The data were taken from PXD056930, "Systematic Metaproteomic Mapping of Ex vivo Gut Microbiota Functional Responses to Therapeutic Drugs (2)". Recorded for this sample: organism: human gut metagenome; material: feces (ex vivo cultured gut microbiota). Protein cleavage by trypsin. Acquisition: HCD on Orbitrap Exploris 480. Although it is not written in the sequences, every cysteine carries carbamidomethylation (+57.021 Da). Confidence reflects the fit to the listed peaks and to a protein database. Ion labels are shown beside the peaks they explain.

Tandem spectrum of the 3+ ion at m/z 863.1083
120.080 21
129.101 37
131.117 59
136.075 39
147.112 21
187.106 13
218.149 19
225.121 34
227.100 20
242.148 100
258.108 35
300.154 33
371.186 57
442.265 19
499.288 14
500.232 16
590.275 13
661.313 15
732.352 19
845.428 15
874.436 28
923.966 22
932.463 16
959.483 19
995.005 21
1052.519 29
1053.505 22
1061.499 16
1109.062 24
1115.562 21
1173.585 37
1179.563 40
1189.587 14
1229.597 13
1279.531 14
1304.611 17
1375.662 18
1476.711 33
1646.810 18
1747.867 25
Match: none found
Measured neutral mass: 2586.303 Da